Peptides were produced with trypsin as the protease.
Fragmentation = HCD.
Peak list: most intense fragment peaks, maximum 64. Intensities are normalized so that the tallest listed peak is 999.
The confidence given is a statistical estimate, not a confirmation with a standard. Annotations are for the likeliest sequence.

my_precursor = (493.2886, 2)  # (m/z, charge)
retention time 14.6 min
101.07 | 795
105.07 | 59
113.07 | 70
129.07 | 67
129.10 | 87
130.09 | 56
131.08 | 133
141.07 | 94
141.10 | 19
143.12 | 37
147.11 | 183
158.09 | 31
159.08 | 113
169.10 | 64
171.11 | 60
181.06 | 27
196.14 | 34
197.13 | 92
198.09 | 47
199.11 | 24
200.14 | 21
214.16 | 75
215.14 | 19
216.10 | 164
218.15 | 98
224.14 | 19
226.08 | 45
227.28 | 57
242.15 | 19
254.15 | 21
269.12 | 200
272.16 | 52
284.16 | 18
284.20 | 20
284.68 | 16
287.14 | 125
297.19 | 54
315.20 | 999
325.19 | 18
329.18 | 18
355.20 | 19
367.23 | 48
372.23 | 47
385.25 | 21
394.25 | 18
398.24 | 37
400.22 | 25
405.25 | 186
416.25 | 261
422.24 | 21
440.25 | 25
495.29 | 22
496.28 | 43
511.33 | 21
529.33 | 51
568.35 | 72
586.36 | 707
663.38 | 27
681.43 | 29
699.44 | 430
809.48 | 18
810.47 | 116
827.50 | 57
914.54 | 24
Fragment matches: 101.07 = Q immonium, 129.10 = y1-18, 130.09 = y1-17, 131.08 = a2, 141.07 = b2-18, 141.10 = internal-PA-28, 143.12 = internal-IG-28, 147.11 = y1, 159.08 = b2, 169.10 = internal-PA, 171.11 = internal-IG, 197.13 = internal-LT-18, 198.09 = internal-SQ-18, 199.11 = internal-TP, 200.14 = y2-18, 214.16 = internal-QI-28, 215.14 = internal-LT, 216.10 = internal-SQ, 218.15 = y2, 242.15 = internal-QI, 254.15 = internal-GLT-18, 269.12 = b3-18, 272.16 = internal-GLT, 284.20 = internal-IGL, 284.68 = y6-18^2, 287.14 = b3, 297.19 = y3-18, 315.20 = y3, 329.18 = internal-SQI, 372.23 = a4, 385.25 = internal-IGLT, 398.24 = y4-18, 400.22 = b4, 405.25 = y8-18^2, 416.25 = y4, 511.33 = y5-18, 529.33 = y5, 568.35 = y6-18, 586.36 = y6, 681.43 = y7-18, 699.44 = y7, 809.48 = y8-18, 810.47 = y8-17, 827.50 = y8, 914.54 = y9
Rank 1: ASQIGLTPAK
Certainty: 99%
PTMs: none
Chemical formula: C43H76N12O14
Matched intensity: 90%
Bonds covered: 9 of 9
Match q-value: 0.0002
Measured neutral mass: 984.563 Da
Specificity: one end was not made by the enzyme